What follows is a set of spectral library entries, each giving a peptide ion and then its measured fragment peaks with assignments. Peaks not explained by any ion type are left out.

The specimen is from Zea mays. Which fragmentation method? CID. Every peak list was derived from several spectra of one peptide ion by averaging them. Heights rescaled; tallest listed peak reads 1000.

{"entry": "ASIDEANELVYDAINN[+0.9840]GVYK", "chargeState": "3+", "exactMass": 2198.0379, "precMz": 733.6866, "mz": [466.258,579.270,581.282,582.293,587.257,678.303,695.325,701.302,808.406,812.330,813.322,830.339,879.444,925.412,926.405,943.422,994.470,1024.476,1042.491,1157.533], "intensity": [174,182,345,128,137,129,1000,197,715,210,235,581,431,159,192,451,630,118,298,491], "ann": ["y4","y10^2","y5","y5+i","b6","y6-NH3","y6","b7","y7","b8-H2O","b8-NH3","b8","y8","b9-H2O","b9-NH3","b9","y9","b10-H2O","b10","y10"]}
Estimated probability: 0.98

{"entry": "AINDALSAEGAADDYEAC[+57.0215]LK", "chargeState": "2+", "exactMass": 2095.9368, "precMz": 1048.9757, "mz": [301.108,420.219,457.234,468.202,485.227,491.257,570.316,581.284,598.310,620.298,667.332,668.323,685.343,738.368,756.378,783.359,867.410,868.401,885.419,898.386,942.440,995.469,1013.412,1013.477,1039.958,1084.448,1084.512,1155.485,1212.506,1341.545,1412.583,1499.615], "intensity": [143,244,176,215,927,316,270,227,1000,239,198,200,534,440,430,185,142,139,694,211,276,88,326,341,307,542,186,230,633,328,242,295], "ann": ["int NDA","y3","a5","b5-NH3","b5","y4","a6","b6-NH3","b6","y5","b7-H2O","b7-NH3","b7","b8-H2O","b8","y6","b9-H2O","b9-NH3","b9","y7","b10","b11-H2O","y8","b11","p-H2O^2","y9","b12","y10","y11","y12","y13","y14"]}
Estimated probability: 0.99

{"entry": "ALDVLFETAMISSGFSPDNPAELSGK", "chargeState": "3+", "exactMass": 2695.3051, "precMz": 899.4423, "mz": [300.151,399.217,404.242,484.305,512.299,514.248,557.764,631.297,659.367,701.375,746.842,788.407,889.458,942.482,960.487,1027.491,1091.532,1114.526,1204.607], "intensity": [262,308,172,199,452,478,440,203,262,404,226,324,131,281,295,1000,260,470,261], "ann": ["b3","b4","y4","a5","b5","y10^2","y11^2","y12^2","b6","y7","y15^2","b7","b8","b9-H2O","b9","y10","b10","y11","b11"]}
Estimated probability: 0.99